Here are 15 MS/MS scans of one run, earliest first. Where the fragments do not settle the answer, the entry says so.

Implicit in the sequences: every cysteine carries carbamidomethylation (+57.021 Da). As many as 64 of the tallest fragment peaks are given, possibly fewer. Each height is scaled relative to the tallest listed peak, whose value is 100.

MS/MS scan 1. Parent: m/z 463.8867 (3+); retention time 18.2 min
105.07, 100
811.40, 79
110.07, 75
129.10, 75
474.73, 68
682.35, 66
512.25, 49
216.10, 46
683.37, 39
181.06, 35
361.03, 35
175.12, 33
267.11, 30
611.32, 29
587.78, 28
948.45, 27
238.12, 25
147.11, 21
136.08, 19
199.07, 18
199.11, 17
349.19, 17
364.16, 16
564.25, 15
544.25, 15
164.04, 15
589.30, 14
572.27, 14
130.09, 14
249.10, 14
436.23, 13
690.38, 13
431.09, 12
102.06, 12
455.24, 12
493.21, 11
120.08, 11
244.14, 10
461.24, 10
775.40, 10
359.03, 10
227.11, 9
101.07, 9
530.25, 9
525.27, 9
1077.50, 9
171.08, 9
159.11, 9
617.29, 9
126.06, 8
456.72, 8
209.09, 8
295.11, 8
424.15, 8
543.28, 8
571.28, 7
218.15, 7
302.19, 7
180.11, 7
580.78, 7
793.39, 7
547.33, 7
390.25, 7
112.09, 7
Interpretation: SQPEHEAVYSSR, 99%
Calculated mass: 1388.6321 Da; Intensity explained: 52%
Assignments:
mz,ion
811.40,y7
110.07,H immonium
474.73,y8²⁺
682.35,y6
512.25,y4
216.10,b2
175.12,y1
267.11,internal-EH
611.32,y5
587.78,y10²⁺
948.45,y8
136.08,Y immonium
199.07,b2-NH3
349.19,y3
364.16,internal-PEH
564.25,internal-PEHEA
249.10,internal-EH-H2O
102.06,E immonium
493.21,internal-PEHE
244.14,y2-H2O
101.07,Q immonium
530.25,y9-H2O²⁺
1077.50,y9
793.39,y7-H2O
112.09,R-NH3 immonium

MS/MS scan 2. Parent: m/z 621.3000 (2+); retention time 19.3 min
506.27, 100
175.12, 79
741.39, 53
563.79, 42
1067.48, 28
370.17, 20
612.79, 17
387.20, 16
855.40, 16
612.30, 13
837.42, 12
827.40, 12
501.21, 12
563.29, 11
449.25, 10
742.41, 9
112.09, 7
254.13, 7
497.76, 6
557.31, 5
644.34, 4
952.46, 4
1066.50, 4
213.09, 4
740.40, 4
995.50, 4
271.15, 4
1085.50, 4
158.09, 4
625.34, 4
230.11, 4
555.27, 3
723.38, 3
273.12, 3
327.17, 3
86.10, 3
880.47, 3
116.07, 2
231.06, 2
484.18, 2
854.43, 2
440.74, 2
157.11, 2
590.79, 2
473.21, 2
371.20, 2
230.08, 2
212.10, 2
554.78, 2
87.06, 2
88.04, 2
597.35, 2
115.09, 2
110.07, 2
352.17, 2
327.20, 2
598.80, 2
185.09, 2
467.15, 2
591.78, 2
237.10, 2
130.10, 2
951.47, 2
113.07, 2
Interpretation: DS(fo)NRPSGIPDR, 90%
Calculated mass: 1240.5796 Da; Intensity explained: 84%
Assignments:
mz,ion
506.27,y9²⁺
175.12,y1
741.39,y7
563.79,y10²⁺
1067.48,b10
370.17,y3-NH3
612.79,parent-NH3²⁺
387.20,y3
855.40,b8
612.30,parent-H2O²⁺
827.40,a8
501.21,b4
449.25,y8²⁺
112.09,R-NH3 immonium
497.76,y9-NH3²⁺
557.31,y5
644.34,y6
952.46,b9
213.09,internal-PD
271.15,internal-NR
158.09,y1-NH3
555.27,y10-NH3²⁺
723.38,y7-H2O
273.12,y2-NH3
86.10,L/I immonium
880.47,y8-NH3
231.06,b2
484.18,b4-NH3
440.74,y8-NH3²⁺
157.11,y1-H2O
473.21,a4
230.08,internal-S(fo)N
554.78,y10-H2O²⁺
87.06,N immonium
88.04,a1
185.09,internal-PS

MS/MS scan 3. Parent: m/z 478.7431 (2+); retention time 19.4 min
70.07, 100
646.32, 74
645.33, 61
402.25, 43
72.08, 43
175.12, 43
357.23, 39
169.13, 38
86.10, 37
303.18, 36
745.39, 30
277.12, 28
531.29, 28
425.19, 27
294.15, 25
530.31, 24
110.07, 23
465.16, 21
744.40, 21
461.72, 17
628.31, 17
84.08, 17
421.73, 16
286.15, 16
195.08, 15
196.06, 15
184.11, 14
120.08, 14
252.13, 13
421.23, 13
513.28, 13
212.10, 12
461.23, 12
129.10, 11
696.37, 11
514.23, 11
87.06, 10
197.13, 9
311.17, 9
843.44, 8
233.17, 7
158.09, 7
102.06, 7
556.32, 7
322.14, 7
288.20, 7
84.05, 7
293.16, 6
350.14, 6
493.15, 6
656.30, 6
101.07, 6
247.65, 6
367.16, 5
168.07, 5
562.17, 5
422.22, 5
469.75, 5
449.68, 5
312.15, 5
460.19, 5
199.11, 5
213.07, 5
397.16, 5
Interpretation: N(deam)PVDQVQR, 45%; alternatively NPVDQ(deam)VQR, 40%; alternatively NPVDQVQR with an M+1 precursor, 10%
Assignments (top candidate):
mz,ion
70.07,P immonium
645.33,y5
402.25,y3
72.08,V immonium
175.12,y1
169.13,internal-PV-CO
303.18,y2
294.15,b3-H2O
530.31,y4
744.40,y6
628.31,y5-NH3
286.15,y2-NH3
195.08,b2-H2O
196.06,b2-NH3
421.23,y7²⁺
513.28,y4-NH3
197.13,internal-PV
158.09,y1-NH3
84.05,Q-NH3 immonium
101.07,Q immonium
312.15,b3

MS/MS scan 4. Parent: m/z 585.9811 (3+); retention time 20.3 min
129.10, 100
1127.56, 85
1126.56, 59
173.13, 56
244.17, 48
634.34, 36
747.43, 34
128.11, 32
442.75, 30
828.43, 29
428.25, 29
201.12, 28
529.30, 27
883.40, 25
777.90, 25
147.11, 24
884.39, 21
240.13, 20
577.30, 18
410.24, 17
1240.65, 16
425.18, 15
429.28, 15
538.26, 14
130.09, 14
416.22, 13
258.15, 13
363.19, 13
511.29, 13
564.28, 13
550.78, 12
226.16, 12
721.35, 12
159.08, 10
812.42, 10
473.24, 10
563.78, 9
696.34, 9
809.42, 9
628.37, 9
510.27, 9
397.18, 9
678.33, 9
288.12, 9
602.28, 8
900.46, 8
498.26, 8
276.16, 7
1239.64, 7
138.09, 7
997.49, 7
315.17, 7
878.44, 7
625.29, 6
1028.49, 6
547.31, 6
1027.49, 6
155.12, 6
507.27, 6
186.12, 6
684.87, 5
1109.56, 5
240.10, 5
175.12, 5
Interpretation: SLGWVEVPEEDLVPGK with an M+2 precursor, 50%
Assignments:
mz,ion
129.10,y1-H2O
173.13,a2
201.12,b2
147.11,y1
240.13,b3-H2O
130.09,y1-NH3
258.15,b3
628.37,y6
186.12,y2-H2O

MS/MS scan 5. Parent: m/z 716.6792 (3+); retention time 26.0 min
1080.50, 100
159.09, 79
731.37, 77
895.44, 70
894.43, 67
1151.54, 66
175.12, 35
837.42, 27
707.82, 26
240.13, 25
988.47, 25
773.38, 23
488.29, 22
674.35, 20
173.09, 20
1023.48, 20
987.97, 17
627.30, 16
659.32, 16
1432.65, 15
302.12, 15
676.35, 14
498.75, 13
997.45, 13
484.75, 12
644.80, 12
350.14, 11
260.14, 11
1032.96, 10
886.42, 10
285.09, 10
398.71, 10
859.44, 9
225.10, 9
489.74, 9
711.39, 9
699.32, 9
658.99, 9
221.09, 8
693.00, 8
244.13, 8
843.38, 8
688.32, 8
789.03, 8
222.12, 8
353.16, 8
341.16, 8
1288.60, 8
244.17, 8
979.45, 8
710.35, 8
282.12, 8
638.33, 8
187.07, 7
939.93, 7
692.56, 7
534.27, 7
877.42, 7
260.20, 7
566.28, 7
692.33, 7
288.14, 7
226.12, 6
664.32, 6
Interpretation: ATWDKIGSHAGEYGGEALER with an M+1 precursor, 99%
Calculated mass: 2146.0079 Da; Intensity explained: 81%
Assignments:
mz,ion
1080.50,y10
159.09,W immonium
731.37,y7
895.44,y8 13C
894.43,y8
1151.54,y11
175.12,y1
837.42,y16²⁺
707.82,y14-H2O²⁺
988.47,y18²⁺ 13C
773.38,y15²⁺
488.29,y4
674.35,y6
173.09,b2
1023.48,y9
987.97,y18²⁺
627.30,b12²⁺
659.32,y18³⁺ 13C
1432.65,y14
302.12,internal-WD
498.75,b9²⁺
644.80,y12²⁺
350.14,internal-GEY
260.14,internal-TW-CO
886.42,y17-NH3²⁺
859.44,b8
225.10,internal-SH
489.74,b9-H2O²⁺
658.99,y18³⁺
221.09,internal-YG
244.13,internal-DK
688.32,y13²⁺
353.16,internal-GSHA
341.16,b3-H2O
1288.60,y12
710.35,parent-H2O³⁺
282.12,internal-GSH
187.07,internal-GE
534.27,b10²⁺
288.14,internal-TW

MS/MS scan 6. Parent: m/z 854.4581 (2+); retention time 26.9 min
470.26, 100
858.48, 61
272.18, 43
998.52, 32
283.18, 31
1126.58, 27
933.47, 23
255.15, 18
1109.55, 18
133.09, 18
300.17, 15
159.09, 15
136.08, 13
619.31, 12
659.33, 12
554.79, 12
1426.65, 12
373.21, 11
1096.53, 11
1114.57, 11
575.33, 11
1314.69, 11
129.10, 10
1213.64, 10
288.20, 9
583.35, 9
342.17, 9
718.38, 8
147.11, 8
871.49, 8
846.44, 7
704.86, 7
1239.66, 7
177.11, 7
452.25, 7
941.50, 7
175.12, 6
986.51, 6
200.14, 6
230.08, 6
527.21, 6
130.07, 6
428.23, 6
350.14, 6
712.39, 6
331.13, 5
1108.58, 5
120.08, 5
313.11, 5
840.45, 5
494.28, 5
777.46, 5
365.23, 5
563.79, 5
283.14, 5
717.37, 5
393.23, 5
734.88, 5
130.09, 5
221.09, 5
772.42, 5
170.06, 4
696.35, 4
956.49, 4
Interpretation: AALHTVQDVLPGCAVR with an M+1 precursor, 90%
Calculated mass: 1705.8934 Da; Intensity explained: 13%
Assignments:
mz,ion
659.33,y6
1114.57,y10
575.33,b6-H2O
1314.69,y12
1213.64,y11
871.49,y8
175.12,y1
986.51,y9
494.28,b5
365.23,a4
717.37,b14²⁺
393.23,b4
772.42,y7

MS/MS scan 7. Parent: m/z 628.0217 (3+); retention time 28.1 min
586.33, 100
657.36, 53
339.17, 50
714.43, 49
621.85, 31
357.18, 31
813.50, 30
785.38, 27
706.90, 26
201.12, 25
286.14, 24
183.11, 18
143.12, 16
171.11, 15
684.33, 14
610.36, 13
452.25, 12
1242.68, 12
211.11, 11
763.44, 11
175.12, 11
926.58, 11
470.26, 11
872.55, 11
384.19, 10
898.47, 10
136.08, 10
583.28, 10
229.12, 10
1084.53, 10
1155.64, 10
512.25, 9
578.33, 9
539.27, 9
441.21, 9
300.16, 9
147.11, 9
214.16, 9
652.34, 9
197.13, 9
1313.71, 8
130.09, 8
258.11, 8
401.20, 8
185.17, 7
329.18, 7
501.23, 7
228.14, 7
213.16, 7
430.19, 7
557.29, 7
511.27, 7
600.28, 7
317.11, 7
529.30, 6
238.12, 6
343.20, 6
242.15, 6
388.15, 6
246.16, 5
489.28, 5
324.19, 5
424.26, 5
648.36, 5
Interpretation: EVQLVASGGDLVKPGGSLR, 75%
Assignments:
mz,ion
586.33,y6
657.36,y14²⁺
339.17,b3-H2O
714.43,y7
621.85,y13²⁺
357.18,b3
813.50,y8
706.90,y15²⁺
201.12,a2
286.14,internal-GDL
143.12,internal-VA-CO
171.11,internal-VA
452.25,b4-H2O
1242.68,y13
211.11,b2-H2O
763.44,y16²⁺
175.12,y1
926.58,y9
470.26,b4
229.12,b2
1155.64,y12
578.33,y12²⁺
214.16,internal-QL-CO
1313.71,y14
185.17,internal-LV-CO
329.18,a3
228.14,internal-VQ
213.16,internal-LV
317.11,internal-SGGD
242.15,internal-QL
489.28,y5
648.36,y14-H2O²⁺

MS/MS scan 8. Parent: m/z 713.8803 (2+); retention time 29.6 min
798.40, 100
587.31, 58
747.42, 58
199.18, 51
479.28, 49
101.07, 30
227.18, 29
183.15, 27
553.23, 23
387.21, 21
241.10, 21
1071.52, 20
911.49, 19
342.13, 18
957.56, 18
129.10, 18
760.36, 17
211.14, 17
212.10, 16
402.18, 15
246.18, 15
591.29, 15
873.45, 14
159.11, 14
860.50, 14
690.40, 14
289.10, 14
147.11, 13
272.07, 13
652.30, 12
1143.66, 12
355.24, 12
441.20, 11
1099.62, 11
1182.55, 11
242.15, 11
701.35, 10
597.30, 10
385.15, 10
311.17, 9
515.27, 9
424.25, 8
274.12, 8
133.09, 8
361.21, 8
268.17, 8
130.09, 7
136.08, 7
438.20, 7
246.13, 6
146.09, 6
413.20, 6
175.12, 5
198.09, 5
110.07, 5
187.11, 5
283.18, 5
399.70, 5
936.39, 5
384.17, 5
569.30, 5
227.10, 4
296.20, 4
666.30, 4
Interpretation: LLQCLPNPEDVK with an M+1 precursor, 99%
Calculated mass: 1424.7334 Da; Intensity explained: 51%
Assignments:
mz,ion
798.40,y7
587.31,y5
199.18,a2
101.07,Q immonium
227.18,b2
553.23,internal-PNPED
1071.52,y9
911.49,y8
342.13,internal-PED
129.10,y1-H2O
402.18,internal-LQC
246.18,y2
591.29,y10-H2O²⁺
147.11,y1
652.30,internal-PNPEDV
355.24,b3
441.20,internal-PEDV
1182.55,y10-NH3
701.35,y6
515.27,b4
361.21,y3
130.09,y1-NH3
438.20,internal-PNPE
399.70,y7²⁺
569.30,y5-H2O

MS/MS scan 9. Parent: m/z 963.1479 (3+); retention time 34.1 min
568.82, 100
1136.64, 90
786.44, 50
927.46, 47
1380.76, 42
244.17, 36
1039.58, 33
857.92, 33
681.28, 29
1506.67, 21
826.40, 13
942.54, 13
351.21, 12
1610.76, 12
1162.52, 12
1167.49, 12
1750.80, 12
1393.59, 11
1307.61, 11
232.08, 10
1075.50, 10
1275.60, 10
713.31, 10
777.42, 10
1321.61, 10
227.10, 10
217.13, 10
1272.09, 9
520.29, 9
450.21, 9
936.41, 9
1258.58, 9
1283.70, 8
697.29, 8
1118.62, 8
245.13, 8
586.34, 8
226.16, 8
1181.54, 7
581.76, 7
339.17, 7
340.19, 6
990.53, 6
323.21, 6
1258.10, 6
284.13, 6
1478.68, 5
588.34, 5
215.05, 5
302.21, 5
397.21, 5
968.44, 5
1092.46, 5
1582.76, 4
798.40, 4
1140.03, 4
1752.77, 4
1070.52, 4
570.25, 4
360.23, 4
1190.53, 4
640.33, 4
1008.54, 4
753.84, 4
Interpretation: ACPSHQPGTSSGPELPFPPGVPTLDNVK with an M+1 precursor, 90%
Calculated mass: 2885.4018 Da; Intensity explained: 61%
Assignments:
mz,ion
568.82,y11²⁺
1136.64,y11
786.44,y7
1380.76,y13
1039.58,y10
681.28,b6
1506.67,b15
942.54,y9
351.21,internal-PPGV
1167.49,b12
1750.80,b17
1393.59,b14
232.08,b2
227.10,internal-PE
217.13,internal-PF-CO
520.29,y10²⁺
450.21,internal-PSHQ
1283.70,y12
697.29,b14²⁺
1118.62,y11-H2O
245.13,internal-PF
340.19,internal-PEL
284.13,internal-GPE
1478.68,a15
588.34,y5
397.21,internal-GPEL
1092.46,b11-H2O
360.23,y3
640.33,internal-PTLDNV
753.84,b15²⁺

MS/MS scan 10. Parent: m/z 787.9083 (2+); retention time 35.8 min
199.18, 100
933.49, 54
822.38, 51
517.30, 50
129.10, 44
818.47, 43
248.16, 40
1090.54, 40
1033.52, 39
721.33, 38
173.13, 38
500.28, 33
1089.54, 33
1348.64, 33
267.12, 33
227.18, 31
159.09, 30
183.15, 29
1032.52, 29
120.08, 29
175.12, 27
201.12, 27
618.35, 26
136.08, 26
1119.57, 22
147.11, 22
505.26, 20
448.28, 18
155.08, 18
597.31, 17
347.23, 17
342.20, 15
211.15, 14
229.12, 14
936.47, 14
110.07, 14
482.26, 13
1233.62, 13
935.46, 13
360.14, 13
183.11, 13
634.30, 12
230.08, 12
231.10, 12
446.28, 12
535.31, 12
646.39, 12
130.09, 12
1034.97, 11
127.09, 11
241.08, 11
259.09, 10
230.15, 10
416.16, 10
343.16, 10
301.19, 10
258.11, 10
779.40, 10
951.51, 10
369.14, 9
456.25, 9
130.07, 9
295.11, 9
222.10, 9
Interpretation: not identified

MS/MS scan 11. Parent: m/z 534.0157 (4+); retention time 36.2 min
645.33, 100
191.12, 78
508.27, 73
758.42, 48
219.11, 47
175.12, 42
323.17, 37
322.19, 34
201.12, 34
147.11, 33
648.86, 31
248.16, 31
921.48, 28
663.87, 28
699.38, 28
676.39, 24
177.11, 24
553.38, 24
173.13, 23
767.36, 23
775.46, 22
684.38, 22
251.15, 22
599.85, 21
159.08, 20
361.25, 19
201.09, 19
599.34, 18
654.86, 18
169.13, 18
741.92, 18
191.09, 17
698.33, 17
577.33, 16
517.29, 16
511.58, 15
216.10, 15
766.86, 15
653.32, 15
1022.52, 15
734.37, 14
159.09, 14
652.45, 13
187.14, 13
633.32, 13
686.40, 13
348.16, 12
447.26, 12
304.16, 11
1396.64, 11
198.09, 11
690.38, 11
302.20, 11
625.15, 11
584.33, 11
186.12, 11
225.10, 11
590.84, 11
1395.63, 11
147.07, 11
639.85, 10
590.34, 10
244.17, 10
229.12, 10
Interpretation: ASQSLLHSN(deam)GNTYLHWFR with an M+1 precursor, 75%; alternatively ASQSLLHSNGN(deam)TYLHWFR with an M+1 precursor, 15%
Assignments (top candidate):
mz,ion
645.33,y4
508.27,y3
758.42,y5
175.12,y1
323.17,y4²⁺
322.19,y2
921.48,y6
767.36,y12²⁺ 13C
159.08,b2
698.33,y11²⁺
511.58,y12³⁺
766.86,y12²⁺
1022.52,y7
159.09,W immonium

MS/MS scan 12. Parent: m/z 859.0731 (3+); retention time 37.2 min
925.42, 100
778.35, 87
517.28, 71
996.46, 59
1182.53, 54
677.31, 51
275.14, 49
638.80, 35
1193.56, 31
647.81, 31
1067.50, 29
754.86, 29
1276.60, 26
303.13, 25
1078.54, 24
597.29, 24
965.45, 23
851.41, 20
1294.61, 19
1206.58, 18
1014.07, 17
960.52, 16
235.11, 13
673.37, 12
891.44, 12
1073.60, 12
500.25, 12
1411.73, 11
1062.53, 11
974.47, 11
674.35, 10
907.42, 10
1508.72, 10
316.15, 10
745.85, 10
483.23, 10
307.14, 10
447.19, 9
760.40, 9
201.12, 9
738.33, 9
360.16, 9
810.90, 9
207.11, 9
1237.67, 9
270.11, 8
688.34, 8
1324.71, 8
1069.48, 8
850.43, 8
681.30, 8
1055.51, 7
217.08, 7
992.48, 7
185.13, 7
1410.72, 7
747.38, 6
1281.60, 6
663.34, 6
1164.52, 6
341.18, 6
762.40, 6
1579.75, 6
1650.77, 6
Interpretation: (+26)-EFGSPHGINLDTVDAAFTCPGTSR, 65%
Assignments:
mz,ion
925.42,y8
778.35,y7
517.28,y5
996.46,y9
1182.53,y11
677.31,y6
275.14,a2
638.80,b12-H2O²⁺
1193.56,b11
647.81,b12²⁺
1067.50,y10
754.86,b14²⁺
1276.60,b12-H2O
303.13,b2
1078.54,b10
597.29,b11²⁺
965.45,b9
851.41,b8
1294.61,b12
500.25,y5-NH3
907.42,y8-H2O
1508.72,b14
316.15,internal-DTV
745.85,b14-H2O²⁺
483.23,b9²⁺
447.19,b4
201.12,internal-TV
738.33,b7
360.16,b3
688.34,b13-H2O²⁺
681.30,b6
217.08,internal-DT
1281.60,y12
1164.52,y11-H2O
1579.75,b15
1650.77,b16

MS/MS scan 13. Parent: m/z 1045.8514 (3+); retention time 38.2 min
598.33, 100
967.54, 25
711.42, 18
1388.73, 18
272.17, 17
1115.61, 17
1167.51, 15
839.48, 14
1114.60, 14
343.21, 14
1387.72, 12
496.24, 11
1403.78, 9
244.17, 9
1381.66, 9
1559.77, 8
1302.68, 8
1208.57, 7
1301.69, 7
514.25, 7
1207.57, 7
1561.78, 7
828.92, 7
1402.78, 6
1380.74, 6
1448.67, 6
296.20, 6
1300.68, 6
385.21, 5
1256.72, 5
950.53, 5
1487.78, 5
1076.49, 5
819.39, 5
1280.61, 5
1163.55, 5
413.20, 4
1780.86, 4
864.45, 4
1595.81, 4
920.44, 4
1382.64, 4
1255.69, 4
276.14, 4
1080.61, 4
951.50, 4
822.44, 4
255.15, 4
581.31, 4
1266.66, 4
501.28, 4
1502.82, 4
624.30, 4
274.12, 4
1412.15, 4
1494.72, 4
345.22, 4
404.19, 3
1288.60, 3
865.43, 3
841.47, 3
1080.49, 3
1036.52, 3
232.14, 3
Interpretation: VTISCTGSSSNIGGYYVSWFQQLPGTAPR with an M+2 precursor, 90%
Calculated mass: 3132.4975 Da; Intensity explained: 59%
Assignments:
mz,ion
598.33,y6
967.54,y9
711.42,y7
1388.73,y12 13C
272.17,y2
1115.61,y10 13C
839.48,y8
1114.60,y10
343.21,y3
1387.72,y12
1302.68,y11 13C2
1208.57,b12 13C
1301.69,y11 13C
1207.57,b12
296.20,b3-H2O
1300.68,y11
276.14,internal-FQ
822.44,y8-NH3
255.15,y2-NH3
581.31,y6-NH3
501.28,y5
274.12,internal-SW
404.19,internal-FQQ

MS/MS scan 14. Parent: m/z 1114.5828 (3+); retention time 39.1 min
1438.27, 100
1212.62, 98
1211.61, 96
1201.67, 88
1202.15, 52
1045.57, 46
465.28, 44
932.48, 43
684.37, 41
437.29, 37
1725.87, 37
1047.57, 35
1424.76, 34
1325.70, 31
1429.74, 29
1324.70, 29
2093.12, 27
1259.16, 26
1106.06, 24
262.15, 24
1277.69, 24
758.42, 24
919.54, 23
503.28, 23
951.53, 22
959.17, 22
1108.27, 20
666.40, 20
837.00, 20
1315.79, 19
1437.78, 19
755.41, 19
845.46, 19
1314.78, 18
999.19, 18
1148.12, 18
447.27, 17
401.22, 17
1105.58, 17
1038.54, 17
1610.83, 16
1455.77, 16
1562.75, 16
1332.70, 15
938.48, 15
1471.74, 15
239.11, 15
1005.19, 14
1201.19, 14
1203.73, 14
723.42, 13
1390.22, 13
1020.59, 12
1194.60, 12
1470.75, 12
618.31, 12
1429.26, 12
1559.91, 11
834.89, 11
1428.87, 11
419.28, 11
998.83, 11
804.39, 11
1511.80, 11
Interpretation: GPLNSPRPYPDYLTAGESVLPDMLAPSVPER with an M+3 precursor, 60%
Assignments:
mz,ion
1212.62,y11 13C
1211.61,y11
684.37,y6
1325.70,y12 13C
1324.70,y12
755.41,y7
401.22,y3
1471.74,b13 13C
1194.60,b11
1470.75,b13

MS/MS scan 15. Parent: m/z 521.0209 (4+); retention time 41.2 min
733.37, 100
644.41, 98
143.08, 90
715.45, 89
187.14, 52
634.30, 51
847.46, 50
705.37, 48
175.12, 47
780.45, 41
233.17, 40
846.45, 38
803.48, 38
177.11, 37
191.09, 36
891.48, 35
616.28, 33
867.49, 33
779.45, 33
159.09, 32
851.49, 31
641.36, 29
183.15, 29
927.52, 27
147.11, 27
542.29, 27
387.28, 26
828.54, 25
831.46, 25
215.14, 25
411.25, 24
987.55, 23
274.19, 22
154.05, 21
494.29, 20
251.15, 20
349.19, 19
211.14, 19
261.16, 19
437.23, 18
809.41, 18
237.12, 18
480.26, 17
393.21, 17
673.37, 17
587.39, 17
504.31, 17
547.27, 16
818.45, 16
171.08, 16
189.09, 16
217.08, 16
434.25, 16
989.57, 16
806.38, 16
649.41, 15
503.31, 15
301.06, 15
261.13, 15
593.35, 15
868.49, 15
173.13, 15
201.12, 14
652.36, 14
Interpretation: SMDTITQHLWP(ox)LVMHVR with an M+1 precursor, 45%; alternatively SMDTITQHLW(ox)PLVMHVR with an M+1 precursor, 5%
Assignments (top candidate):
mz,ion
175.12,y1
191.09,a2
867.49,y7
159.09,W immonium
641.36,y5
542.29,y4
411.25,y3
274.19,y2
434.25,y7²⁺
652.36,y10²⁺

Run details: Species sampled: Ursus arctos arctos. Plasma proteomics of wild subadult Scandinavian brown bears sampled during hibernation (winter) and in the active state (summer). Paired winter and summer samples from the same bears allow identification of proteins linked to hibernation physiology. The sample: material: blood plasma (EDTA); extract: 50K MWCO filter permeate. Enzyme: trypsin. Instrument used: Q Exactive HF. Fragmentation used: HCD.